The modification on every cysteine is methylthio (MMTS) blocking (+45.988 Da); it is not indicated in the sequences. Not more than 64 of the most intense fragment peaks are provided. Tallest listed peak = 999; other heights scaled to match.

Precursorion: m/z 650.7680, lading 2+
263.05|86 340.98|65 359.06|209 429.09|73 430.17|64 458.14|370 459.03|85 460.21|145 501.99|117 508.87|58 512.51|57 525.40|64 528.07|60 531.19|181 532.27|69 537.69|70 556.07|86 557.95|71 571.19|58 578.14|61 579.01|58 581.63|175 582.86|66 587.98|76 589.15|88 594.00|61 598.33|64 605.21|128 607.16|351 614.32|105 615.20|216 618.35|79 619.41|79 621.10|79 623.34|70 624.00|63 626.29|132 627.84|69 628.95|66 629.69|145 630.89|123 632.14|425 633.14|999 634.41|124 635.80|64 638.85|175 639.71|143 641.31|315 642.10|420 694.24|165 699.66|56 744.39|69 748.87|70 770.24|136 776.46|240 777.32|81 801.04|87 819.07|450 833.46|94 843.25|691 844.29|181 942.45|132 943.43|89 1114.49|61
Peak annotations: {"460.21": "y4", "531.19": "y5", "694.24": "y6", "843.25": "y7", "942.45": "y8", "1114.49": "y10", "359.06": "b4", "458.14": "b5", "607.16": "b6", "770.24": "b7", "340.98": "b4-H2O", "589.15": "b6-H2O", "642.10": "prec-H2O++", "459.03": "b5 iso1", "532.27": "y5 iso1", "844.29": "y7 iso1", "943.43": "y8 iso1"}
Shortlist:
* DAGDVCYADVAR	99%
Elemental formula: C52H81N15O20S2; Calculated monoisotopic mass: 1299.5224 Da; Share of listed intensity explained: 36%; Protein's organism: Caenorhabditis elegans; Precursor neutral mass: 1299.521 Da

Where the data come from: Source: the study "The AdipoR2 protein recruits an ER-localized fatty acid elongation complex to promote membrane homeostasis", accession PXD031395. Species listed for the study: Caenorhabditis elegans and Homo sapiens. Proteins were digested with trypsin. Fragmentation was carried out by CID. Low-resolution MS/MS; allow 0.5 m/z on fragment masses.